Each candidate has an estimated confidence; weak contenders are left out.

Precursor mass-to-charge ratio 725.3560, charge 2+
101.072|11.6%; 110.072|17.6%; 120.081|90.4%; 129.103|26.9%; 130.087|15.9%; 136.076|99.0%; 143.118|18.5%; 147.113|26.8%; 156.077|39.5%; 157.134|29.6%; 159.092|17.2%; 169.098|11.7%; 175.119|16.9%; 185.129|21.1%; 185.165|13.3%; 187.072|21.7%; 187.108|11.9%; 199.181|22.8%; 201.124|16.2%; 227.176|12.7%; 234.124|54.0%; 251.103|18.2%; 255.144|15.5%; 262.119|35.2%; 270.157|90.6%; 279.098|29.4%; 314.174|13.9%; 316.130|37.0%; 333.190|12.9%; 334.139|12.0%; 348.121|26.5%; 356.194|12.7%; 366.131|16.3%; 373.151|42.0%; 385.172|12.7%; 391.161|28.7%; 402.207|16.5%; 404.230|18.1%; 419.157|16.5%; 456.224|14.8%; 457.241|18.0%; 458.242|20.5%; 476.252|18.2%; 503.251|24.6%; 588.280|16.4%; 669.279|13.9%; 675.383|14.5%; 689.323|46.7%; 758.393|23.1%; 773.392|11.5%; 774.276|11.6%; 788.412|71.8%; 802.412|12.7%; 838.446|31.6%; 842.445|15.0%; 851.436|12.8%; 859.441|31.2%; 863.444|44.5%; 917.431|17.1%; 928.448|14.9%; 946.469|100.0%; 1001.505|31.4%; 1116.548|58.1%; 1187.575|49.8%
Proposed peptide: EGFGISTGLMTTVH, firm
Mods: none
Formula: C63H100N16O21S
Monoisotopic mass: 1448.6970 Da
Matched intensity: 31%
Bond coverage: 11 of 13
Neutral mass: 1448.697 Da
Order not fixed by the main ion series: E1-G2, G8-L9
What each peak is:
101.072|11.6% = n/a; 110.072|17.6% = Imm-H; 120.081|90.4% = Imm-F; 129.103|26.9% = n/a; 130.087|15.9% = n/a; 136.076|99.0% = n/a; 143.118|18.5% = n/a; 147.113|26.8% = n/a; 156.077|39.5% = y1; 157.134|29.6% = n/a; 159.092|17.2% = n/a; 169.098|11.7% = n/a; 175.119|16.9% = n/a; 185.129|21.1% = n/a; 185.165|13.3% = n/a; 187.072|21.7% = b2; 187.108|11.9% = n/a; 199.181|22.8% = n/a; 201.124|16.2% = n/a; 227.176|12.7% = n/a; 234.124|54.0% = n/a; 251.103|18.2% = n/a; 255.144|15.5% = y2; 262.119|35.2% = GFG internal; 270.157|90.6% = n/a; 279.098|29.4% = n/a; 314.174|13.9% = n/a; 316.130|37.0% = b3-18; 333.190|12.9% = n/a; 334.139|12.0% = b3; 348.121|26.5% = n/a; 356.194|12.7% = y3; 366.131|16.3% = n/a; 373.151|42.0% = b4-18; 385.172|12.7% = n/a; 391.161|28.7% = b4; 402.207|16.5% = n/a; 404.230|18.1% = n/a; 419.157|16.5% = n/a; 456.224|14.8% = n/a; 457.241|18.0% = y4; 458.242|20.5% = n/a; 476.252|18.2% = n/a; 503.251|24.6% = n/a; 588.280|16.4% = y5; 669.279|13.9% = n/a; 675.383|14.5% = n/a; 689.323|46.7% = n/a; 758.393|23.1% = y7; 773.392|11.5% = n/a; 774.276|11.6% = n/a; 788.412|71.8% = n/a; 802.412|12.7% = n/a; 838.446|31.6% = n/a; 842.445|15.0% = n/a; 851.436|12.8% = n/a; 859.441|31.2% = y8; 863.444|44.5% = n/a; 917.431|17.1% = n/a; 928.448|14.9% = y9-18; 946.469|100.0% = y9; 1001.505|31.4% = n/a; 1116.548|58.1% = n/a; 1187.575|49.8% = n/a

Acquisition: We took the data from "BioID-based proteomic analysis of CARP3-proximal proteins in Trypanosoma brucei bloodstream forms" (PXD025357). The sample was obtained from Trypanosoma brucei. Experimental condition: material: cells; time: bloodstream form. The enzyme used for digestion was trypsin. Note that the instrument was Q Exactive. Peaks come from MaxQuant's processed lists, in which most multiply charged fragments are given as 1+.